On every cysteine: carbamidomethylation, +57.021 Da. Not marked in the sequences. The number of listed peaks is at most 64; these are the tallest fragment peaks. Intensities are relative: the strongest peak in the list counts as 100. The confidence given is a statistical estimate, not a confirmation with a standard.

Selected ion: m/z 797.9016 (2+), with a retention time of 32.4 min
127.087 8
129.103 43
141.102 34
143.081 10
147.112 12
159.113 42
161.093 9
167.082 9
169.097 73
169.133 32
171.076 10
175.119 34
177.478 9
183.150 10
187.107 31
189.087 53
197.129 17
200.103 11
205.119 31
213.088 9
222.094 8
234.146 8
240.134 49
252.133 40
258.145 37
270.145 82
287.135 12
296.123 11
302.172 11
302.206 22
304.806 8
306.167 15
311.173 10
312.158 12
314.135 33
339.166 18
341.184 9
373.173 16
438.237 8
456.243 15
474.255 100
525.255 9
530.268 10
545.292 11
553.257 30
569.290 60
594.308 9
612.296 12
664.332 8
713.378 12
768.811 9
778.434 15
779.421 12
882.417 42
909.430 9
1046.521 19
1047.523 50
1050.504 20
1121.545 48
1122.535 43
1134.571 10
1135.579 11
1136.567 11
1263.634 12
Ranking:
* KEDPVPSEPAAPATSV, probability 99%
PTMs: none; Theoretical neutral mass: 1593.7886 Da; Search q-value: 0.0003; Source protein: Uncharacterized protein (PTTT1_LOCUS3640, A0A8J9X0G5); Taxon: Phaeodactylum tricornutum; Precursor neutral mass: 1593.789 Da
Peak assignments: y2 = 205.119 | y3 = 306.167 | y5 = 474.255 | y6 = 545.292 | y8 = 713.378 | b2 = 258.145 | b3 = 373.173 | b5 = 569.290 | b8 = 882.417 | b10 = 1050.504 | b11 = 1121.545 | y2-H2O = 187.107 | y5-H2O = 456.243 | b2-H2O = 240.134 | internal-PAT-H2O = 252.133 | internal-PAT = 270.145 | internal-PSE-H2O = 296.123 | internal-AAPA = 311.173 | internal-DPV = 312.158 | internal-PSE = 314.135 | internal-APAT = 341.184 | internal-PSEPAA = 553.257

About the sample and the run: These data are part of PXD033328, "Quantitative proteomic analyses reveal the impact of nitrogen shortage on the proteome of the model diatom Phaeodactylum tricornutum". Taxon: Phaeodactylum tricornutum. Conditions of this sample: strain: Pt1 CCMP2561; material: cells; time: 7 days. The digesting enzyme was trypsin. How were the spectra acquired? On Q Exactive HF, using HCD.